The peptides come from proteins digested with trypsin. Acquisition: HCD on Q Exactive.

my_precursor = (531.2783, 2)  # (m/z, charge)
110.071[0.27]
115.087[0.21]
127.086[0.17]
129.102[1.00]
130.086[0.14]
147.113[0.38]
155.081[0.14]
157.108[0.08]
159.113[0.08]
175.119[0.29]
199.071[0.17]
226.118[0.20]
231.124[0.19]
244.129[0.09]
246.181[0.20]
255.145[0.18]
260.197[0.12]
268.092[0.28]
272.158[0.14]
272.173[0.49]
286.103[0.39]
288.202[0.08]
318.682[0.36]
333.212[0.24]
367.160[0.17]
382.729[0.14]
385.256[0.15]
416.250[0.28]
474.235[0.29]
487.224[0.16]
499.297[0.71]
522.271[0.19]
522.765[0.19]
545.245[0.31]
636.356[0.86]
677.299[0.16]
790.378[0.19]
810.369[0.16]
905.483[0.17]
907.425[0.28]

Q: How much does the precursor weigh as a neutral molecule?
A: Using (m/z − 1.00728) × 2, the mass is 1060.542 Da.

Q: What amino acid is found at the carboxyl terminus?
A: Arginine, i.e. R.

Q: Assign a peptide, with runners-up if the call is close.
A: [Gln->pyro-Glu]-QADKHNIPR - 99%

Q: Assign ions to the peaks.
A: y1 (175.119), y2 (272.173), y3 (385.256), y4 (499.297), y5 (636.356), y5^2+ (318.682), y6^2+ (382.729), b6 (677.299), b7 (790.378), y1-H2O (157.108), y2-NH3 (255.145), b5-H2O (545.245), a2 (155.081), precursor-H2O^2+ (522.271), precursor-NH3^2+ (522.765), internal-DK (244.129), Imm-H (110.071)

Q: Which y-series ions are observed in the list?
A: y1, y2, y3, y4, y5 and y6.